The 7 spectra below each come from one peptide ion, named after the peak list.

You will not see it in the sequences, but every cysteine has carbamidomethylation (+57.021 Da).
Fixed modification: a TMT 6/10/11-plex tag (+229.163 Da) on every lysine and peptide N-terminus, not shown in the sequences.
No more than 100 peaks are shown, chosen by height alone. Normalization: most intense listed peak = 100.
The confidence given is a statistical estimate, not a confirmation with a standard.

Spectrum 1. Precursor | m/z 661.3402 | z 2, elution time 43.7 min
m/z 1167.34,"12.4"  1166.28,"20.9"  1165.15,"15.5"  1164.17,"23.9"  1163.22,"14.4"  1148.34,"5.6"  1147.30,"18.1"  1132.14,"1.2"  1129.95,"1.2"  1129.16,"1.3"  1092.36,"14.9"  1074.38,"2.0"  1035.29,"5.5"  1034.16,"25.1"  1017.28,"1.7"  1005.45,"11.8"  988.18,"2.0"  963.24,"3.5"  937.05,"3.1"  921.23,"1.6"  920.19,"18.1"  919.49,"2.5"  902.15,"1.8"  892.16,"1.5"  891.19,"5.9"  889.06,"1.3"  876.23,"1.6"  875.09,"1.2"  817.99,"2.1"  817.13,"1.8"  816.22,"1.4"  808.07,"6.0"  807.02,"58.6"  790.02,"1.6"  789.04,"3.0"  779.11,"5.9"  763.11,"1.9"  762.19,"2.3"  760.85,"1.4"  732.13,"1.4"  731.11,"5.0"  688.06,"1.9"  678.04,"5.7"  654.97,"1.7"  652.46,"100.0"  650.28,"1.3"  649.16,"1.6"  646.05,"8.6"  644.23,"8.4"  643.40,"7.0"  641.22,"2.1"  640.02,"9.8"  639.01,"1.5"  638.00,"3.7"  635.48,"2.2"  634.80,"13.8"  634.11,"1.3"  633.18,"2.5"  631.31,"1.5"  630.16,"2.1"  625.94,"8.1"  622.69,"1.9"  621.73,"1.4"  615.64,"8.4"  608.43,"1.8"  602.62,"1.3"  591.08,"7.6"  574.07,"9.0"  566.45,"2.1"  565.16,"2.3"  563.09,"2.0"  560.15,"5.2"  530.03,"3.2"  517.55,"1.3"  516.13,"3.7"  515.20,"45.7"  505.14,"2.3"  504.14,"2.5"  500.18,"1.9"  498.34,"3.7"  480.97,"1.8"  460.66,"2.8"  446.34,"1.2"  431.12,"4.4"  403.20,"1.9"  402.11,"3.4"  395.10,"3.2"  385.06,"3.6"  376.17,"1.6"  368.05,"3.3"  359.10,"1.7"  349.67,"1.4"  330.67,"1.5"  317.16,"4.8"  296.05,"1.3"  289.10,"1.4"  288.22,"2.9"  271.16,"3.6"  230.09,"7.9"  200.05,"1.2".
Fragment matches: y3+ +NLR = 402.11; y4+ +L = 515.20; y5+ +E = 644.23; y6+ +S = 731.11; y7+ +C = 891.19; y8+ +N = 1005.45; b1+ +S = 317.16; b2+ +N = 431.12; b3+ +C = 591.08; b4+ +S = 678.04; b5+ +E = 807.02; b6+ +L = 920.19; b7+ +N = 1034.16; b8+ +L = 1147.30; y3-NH3+ = 385.06; b3-NH3+ = 574.07; b5-H2O+ = 789.04; a5+ = 779.11; parent-H2O++ = 652.46; y4+ isotope = 516.13; y6+ isotope = 732.13; b5-H2O+ isotope = 790.02; b5+ isotope = 808.07; y7+ isotope = 892.16; b6+ isotope = 921.23; b7+ isotope = 1035.29; b8+ isotope = 1148.34
First choice: SNCSELNLR
Conf.: near certain
Close rivals: none close

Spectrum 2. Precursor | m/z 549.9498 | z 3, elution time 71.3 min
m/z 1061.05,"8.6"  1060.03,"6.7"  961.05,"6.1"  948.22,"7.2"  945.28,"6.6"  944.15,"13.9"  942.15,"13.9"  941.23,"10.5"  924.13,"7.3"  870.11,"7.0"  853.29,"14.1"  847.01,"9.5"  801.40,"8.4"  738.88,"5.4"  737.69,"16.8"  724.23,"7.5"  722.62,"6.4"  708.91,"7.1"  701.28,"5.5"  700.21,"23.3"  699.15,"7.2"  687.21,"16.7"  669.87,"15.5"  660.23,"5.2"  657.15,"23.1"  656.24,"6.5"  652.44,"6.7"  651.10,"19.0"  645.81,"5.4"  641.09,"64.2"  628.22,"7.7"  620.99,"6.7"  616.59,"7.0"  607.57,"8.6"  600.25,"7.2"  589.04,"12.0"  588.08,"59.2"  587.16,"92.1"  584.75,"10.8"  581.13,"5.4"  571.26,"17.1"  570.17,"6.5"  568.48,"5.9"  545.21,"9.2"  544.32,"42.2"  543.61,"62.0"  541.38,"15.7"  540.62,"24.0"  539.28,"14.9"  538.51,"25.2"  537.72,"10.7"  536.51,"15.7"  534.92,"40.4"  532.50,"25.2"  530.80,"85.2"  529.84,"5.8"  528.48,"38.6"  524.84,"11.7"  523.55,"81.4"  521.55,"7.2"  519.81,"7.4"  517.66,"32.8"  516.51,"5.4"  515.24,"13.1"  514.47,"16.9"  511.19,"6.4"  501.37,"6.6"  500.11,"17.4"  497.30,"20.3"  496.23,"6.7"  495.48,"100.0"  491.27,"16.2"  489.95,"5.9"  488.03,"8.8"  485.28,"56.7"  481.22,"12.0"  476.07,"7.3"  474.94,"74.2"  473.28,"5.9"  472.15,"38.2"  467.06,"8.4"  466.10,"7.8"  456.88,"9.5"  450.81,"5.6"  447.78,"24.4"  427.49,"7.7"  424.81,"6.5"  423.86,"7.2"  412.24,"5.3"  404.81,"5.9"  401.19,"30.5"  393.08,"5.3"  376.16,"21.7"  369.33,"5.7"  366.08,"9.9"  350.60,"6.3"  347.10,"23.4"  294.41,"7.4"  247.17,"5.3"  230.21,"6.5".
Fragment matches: y3+ +DGR = 347.10; y6+ +VLQ = 687.21; y8+ +TC = 948.22; b6+ = 700.21; b7+ +T = 801.40; b7++ = 401.19; b8++ +C = 481.22; b9++ +V = 530.80; b11++ +LQ = 651.10; b13++ +DG = 737.69; b8-H2O++ = 472.15; y4+ or y8++ = 474.94; b5+ or b10++ = 587.16; b6+ isotope = 701.28
First choice: EGGGGITCVLQDGR
Conf.: near certain
Close rivals: none close

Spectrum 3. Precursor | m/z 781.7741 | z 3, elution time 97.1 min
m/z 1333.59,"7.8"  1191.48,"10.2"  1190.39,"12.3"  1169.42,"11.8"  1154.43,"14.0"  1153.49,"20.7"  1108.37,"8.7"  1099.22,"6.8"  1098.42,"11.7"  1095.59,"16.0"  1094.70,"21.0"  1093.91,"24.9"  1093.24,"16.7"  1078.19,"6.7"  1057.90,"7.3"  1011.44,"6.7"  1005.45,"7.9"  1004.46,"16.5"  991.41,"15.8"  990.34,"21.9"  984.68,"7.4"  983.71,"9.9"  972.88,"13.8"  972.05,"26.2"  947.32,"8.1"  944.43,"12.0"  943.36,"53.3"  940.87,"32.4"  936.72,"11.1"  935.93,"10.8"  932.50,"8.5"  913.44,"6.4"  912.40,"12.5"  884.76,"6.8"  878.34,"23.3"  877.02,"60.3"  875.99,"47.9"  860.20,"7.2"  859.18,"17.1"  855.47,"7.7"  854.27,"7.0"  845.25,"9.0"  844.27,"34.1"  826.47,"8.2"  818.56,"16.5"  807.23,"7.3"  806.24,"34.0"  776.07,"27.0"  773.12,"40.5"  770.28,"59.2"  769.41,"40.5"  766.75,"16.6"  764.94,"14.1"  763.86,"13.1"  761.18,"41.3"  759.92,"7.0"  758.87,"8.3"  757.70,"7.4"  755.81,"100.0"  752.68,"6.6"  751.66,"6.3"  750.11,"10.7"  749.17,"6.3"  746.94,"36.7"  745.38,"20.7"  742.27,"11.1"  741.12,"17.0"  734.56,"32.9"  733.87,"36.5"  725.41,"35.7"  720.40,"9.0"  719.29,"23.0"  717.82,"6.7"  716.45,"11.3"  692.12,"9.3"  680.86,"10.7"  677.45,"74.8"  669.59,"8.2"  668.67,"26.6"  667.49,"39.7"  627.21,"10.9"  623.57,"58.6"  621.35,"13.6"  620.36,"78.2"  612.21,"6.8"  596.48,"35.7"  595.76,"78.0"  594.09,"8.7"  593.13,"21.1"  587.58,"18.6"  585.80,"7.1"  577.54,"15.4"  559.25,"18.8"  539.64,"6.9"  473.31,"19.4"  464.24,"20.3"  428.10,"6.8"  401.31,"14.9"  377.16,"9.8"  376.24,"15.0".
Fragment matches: y1+ +K = 376.24; y2+ +P = 473.31; y9++ = 623.57; y11++ +ED = 745.38; y13++ +NI = 859.18; y15++ +PE = 972.05; b2+ +GN = 401.31; b4+ +PE = 627.21; b6+ +NI = 854.27; b8+ +ED = 1098.42; b9+ +A = 1169.42; b11++ +YV = 716.45; b15++ = 935.93; parent-H2O+++ = 776.07; b8+ isotope = 1099.22
First choice: GNPENIEDAYVAVIRPK
Conf.: very likely
Close rivals: none close

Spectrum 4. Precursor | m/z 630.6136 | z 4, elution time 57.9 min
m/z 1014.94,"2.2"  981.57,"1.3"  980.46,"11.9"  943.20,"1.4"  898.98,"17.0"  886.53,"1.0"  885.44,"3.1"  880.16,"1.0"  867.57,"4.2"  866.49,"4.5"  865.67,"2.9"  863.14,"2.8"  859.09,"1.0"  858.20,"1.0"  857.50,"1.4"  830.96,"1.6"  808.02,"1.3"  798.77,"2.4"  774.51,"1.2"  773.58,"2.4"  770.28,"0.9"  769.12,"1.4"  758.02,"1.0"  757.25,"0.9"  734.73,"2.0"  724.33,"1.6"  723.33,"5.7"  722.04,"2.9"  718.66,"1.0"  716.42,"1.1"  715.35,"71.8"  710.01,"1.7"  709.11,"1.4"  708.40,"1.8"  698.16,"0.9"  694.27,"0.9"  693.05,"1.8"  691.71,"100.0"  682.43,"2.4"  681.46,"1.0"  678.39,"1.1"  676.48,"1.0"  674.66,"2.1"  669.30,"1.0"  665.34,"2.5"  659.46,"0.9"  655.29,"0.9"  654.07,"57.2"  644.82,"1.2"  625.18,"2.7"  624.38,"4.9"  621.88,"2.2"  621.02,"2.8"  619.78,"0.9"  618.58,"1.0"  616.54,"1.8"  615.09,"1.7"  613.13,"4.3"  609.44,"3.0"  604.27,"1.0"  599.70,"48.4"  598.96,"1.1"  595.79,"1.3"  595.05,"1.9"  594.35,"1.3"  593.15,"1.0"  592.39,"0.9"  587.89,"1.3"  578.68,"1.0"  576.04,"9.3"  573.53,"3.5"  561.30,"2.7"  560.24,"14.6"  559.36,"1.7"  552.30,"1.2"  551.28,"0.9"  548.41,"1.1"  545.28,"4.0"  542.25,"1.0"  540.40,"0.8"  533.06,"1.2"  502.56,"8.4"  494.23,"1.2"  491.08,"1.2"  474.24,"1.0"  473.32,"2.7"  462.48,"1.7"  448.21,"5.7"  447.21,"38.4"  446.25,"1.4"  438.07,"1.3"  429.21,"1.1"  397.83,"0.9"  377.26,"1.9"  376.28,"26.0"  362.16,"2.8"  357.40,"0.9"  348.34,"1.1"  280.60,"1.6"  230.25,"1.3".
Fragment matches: y1+ +K = 376.28; y2+ +A = 447.21; y3+ +I = 560.24; y4+ +Y = 723.33; y4++ = 362.16; b7++ = 621.02; b9++ +DL = 734.73; b10++ +Q = 798.77; b12++ +EA = 898.98; b13++ +Y = 980.46; b2-H2O+ = 682.43; y1+ isotope = 377.26; y2+ isotope = 448.21; y3+ isotope = 561.30; y4+ isotope = 724.33
First choice: KLAEENPDLQEAYIAK
Conf.: near certain
Close rivals: none close

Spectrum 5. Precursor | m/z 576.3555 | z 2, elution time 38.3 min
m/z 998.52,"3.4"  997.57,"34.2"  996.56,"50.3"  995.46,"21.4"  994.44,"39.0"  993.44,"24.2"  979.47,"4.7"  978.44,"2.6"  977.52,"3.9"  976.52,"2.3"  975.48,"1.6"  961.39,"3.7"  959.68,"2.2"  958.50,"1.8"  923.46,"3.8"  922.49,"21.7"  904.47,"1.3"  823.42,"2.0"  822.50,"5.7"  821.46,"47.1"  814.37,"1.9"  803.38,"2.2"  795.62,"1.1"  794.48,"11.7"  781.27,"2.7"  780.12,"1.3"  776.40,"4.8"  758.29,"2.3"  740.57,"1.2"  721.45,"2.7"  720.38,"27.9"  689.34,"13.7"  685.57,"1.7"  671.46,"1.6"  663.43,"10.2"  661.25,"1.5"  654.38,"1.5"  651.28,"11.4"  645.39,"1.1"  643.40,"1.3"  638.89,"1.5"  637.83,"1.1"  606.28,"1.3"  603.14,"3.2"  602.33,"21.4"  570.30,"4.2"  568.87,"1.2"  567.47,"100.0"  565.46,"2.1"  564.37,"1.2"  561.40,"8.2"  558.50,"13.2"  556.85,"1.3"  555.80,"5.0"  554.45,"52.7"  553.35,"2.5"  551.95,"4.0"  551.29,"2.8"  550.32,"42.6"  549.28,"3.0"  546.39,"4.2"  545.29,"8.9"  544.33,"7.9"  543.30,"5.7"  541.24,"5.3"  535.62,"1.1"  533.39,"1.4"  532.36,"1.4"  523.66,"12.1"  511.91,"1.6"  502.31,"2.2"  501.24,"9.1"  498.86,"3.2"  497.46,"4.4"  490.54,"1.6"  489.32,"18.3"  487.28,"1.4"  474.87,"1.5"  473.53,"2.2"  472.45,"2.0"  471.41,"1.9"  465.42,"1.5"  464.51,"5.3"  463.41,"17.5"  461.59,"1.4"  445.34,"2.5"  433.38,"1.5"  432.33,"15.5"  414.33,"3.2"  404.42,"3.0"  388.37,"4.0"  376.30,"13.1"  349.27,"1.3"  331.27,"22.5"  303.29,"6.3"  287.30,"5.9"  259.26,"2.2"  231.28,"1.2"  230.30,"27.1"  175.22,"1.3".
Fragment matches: y1+ +K = 376.30; y2+ +S = 463.41; y3+ +S = 550.32; y4+ +L = 663.43; y5+ +G = 720.38; y6+ +T = 821.46; b1+ +T = 331.27; b2+ +T = 432.33; b3+ +G = 489.32; b4+ +L = 602.33; b5+ +S = 689.34; b6+ +S = 776.40; y2-H2O+ = 445.34; b2-H2O+ = 414.33; a1+ = 303.29; a2+ = 404.42; parent-H2O++ = 567.47; b2+ isotope = 433.38; y2+ isotope = 464.51; y3+ isotope = 551.29; b4+ isotope = 603.14; y5+ isotope = 721.45; y6+ isotope = 822.50
First choice: TTGLSSK
Conf.: near certain
Close rivals: none close

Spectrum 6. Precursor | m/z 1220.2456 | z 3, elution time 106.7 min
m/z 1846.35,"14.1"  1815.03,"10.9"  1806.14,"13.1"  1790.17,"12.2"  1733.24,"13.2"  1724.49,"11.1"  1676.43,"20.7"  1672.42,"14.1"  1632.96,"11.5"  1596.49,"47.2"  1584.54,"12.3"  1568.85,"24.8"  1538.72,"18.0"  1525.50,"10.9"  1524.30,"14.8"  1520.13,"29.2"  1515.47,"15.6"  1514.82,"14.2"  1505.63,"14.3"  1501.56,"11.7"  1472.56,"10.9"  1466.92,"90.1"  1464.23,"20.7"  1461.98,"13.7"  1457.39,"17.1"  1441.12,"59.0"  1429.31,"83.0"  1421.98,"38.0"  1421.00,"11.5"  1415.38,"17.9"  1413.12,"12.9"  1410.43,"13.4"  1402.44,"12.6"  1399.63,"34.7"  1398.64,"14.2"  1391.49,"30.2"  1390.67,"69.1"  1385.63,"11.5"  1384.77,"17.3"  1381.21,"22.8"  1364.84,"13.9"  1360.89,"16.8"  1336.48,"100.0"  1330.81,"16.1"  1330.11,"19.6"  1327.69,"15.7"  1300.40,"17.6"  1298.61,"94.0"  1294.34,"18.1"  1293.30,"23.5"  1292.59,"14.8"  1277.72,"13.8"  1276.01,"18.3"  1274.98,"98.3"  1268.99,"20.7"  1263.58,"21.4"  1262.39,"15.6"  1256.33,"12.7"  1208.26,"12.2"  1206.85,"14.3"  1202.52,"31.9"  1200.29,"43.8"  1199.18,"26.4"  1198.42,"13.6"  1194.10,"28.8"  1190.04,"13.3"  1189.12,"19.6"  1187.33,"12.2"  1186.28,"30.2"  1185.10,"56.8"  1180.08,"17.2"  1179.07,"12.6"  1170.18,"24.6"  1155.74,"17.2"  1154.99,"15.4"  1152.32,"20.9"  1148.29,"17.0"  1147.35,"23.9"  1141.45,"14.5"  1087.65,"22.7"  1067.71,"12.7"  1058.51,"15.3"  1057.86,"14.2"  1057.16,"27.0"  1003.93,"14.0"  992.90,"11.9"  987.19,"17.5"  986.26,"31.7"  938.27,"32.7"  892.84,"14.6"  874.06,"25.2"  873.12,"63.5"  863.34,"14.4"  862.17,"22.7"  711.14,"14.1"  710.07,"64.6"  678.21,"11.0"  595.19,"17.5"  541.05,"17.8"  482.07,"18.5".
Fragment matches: y6+ = 678.21; y10+ = 1147.35; y11+ +D = 1262.39; y15++ = 892.84; y24++ = 1399.63; y25++ +M[Oxidation] = 1472.56; b7+ = 1087.65; b14++ = 938.27; b18++ = 1199.18; b25++ = 1584.54; y10+ isotope = 1148.29
First choice: DIEQM[Oxidation]PQQPTYVQALFDFDPQEDGELGFR
Conf.: very likely
Close rivals: none close

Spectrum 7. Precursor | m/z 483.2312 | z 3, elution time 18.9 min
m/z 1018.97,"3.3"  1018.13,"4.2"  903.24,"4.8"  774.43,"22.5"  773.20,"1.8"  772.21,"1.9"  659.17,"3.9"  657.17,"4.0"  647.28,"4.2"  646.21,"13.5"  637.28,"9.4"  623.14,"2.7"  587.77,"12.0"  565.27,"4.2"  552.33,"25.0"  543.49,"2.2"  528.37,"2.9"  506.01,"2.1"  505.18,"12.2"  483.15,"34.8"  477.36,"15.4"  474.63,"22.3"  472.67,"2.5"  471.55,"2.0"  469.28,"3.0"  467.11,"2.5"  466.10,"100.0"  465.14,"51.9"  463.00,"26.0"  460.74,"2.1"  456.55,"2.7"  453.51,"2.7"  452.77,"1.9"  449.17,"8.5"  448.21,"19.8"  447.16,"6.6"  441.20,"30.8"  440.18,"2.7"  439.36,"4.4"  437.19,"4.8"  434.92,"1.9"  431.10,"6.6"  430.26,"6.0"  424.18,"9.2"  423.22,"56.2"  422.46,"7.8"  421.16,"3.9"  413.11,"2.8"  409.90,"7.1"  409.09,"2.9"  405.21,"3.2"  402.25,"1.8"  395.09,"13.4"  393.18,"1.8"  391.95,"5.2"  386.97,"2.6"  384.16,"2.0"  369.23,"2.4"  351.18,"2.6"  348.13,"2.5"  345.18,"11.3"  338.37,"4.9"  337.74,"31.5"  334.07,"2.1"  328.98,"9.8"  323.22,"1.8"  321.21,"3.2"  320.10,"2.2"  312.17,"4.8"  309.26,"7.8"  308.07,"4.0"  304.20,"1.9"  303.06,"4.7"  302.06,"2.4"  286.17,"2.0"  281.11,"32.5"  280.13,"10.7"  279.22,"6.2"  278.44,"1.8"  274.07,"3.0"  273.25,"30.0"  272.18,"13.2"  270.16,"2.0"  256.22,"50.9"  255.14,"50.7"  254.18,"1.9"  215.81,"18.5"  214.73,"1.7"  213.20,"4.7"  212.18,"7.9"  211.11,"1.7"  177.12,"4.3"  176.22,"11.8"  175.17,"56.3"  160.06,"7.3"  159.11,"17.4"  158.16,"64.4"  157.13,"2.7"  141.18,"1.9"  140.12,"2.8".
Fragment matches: y1+ +R = 175.17; y3+ +RV = 430.26; y3++ = 215.81; y4++ +D = 273.25; y5++ +E = 337.74; y6++ +D = 395.09; y9++ +CPG = 552.33; b1+ +D = 345.18; b2+ +C = 505.18; b5+ +PGD = 774.43; b8++ +EDR = 587.77; b9++ +V = 637.28; y1-NH3+ = 158.16; y2-H2O+ = 256.22; y5-H2O++ = 328.98; b2+ isotope = 506.01
First choice: DCPGDEDRVR
Conf.: near certain
Close rivals: none close

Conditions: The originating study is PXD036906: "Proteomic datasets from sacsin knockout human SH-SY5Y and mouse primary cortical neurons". The sample was sourced from Mus musculus. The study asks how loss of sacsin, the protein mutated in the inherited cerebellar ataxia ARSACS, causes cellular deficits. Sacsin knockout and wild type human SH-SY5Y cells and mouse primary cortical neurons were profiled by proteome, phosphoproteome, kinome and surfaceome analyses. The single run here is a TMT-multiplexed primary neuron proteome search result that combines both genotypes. Lysates acetone precipitated, reduced, alkylated, trypsin digested, TMT labelled and mixed, high pH reversed-phase fractionated into 24 concatenated fractions; nanoLC C18 on Orbitrap Fusion Lumos in SPS-MS3 mode. The protein sample was treated with trypsin for digestion. The experiment used CID for fragmentation. Fragment m/z values are accurate only to about 0.5.